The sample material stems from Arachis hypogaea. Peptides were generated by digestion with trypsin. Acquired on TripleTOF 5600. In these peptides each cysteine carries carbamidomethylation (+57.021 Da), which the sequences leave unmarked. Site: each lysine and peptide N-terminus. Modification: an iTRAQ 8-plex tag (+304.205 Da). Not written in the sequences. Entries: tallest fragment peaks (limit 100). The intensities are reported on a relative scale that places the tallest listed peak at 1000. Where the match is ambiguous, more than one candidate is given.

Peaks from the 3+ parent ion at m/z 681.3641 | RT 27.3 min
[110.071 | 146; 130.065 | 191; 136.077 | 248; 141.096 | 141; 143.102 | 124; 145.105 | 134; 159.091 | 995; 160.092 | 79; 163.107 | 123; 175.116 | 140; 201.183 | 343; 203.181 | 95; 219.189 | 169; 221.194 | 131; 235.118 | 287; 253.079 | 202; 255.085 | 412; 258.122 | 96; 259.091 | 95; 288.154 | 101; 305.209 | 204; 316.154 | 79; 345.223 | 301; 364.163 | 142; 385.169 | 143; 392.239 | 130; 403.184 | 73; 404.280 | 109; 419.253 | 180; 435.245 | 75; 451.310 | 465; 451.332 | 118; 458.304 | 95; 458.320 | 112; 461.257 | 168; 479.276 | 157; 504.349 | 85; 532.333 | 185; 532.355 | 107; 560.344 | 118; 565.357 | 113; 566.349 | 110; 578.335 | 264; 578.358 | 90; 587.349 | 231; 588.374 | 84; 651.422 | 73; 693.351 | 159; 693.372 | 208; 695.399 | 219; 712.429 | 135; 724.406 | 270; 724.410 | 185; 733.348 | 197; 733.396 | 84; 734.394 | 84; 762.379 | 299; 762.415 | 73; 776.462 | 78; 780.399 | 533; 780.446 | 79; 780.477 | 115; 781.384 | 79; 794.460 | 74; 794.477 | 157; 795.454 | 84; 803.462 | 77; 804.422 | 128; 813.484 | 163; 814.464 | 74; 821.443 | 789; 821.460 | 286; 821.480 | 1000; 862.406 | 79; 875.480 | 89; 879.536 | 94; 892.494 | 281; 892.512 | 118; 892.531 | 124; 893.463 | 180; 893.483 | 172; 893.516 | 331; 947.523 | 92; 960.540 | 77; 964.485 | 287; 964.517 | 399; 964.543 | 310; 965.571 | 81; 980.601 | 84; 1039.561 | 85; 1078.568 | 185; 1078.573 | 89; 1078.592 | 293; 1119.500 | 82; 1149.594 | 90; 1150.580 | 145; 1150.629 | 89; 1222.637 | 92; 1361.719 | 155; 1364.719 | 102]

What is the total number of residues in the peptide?
It has 16 residues.

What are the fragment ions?
  175.116 y1
  345.223 y3
  458.304 y4
  587.349 y5
  724.410 y6
  821.460 y7
  892.494 y8
  1078.573 y9
  1149.594 y10
  392.239 b1
  479.276 b2
  578.335 b3
  693.372 b4
  780.399 b5
  893.483 b6
  964.517 b7
  1150.580 b8
  803.462 y7-H2O
  804.422 y7-NH3
  461.257 b2-H2O
  560.344 b3-H2O
  762.379 b5-H2O
  875.480 b6-H2O
  110.071 imm H
  159.091 imm W
  305.209 tag ion
  160.092 imm W isotope

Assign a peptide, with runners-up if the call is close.
SSVN[Deamidated]SIAWAPHELGLR
Confidence: 0.99

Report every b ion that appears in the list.
b1, b2, b3, b4, b5, b6, b7 and b8.

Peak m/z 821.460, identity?
m/z 821.460 = y7; the last 7 residues (PHELGLR), charge 1+.